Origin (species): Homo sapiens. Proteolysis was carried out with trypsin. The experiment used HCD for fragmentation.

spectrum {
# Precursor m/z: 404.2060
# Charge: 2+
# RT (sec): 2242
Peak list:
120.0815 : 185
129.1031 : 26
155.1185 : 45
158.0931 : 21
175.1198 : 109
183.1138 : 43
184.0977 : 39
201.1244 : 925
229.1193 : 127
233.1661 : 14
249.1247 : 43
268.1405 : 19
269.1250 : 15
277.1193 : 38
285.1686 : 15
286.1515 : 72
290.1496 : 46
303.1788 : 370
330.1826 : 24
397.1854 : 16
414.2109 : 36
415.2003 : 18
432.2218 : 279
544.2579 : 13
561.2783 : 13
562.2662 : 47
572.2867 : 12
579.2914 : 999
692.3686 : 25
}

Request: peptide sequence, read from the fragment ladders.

The precursor appears at m/z 404.2060 with charge 2+; its neutral mass is 806.397 Da.

y ions: C-terminus first, starting mass water plus a proton (19.018):
y1 175.1198: +156.1020 = R
y2 303.1788: +128.0590 = Q
y3 432.2218: +129.0430 = E
y4 579.2914: +147.0696 = F
Taking the last y ion from MH+ leaves 228.11 = tentatively D + L/I, or E + V, order unknown

These steps get as far as <228.11>FEQR, leaving the gaps open.

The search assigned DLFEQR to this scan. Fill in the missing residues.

228.11 = DL (calculated 228.111)
Peptide mass: 806.392 Da (calculated).

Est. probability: 98%
Ion assignments:
y4 579.2914
a2 201.1244
y2 303.1788
y3 432.2218
F immonium 120.0815
b2 229.1193
y1 175.1198
y2-NH3 286.1515
y4-NH3 562.2662
y4(2+) 290.1496
int(FE-CO) 249.1247
int(FE) 277.1193
y3-H2O 414.2109
y1-NH3 158.0931
y2-H2O 285.1686
y4-H2O 561.2783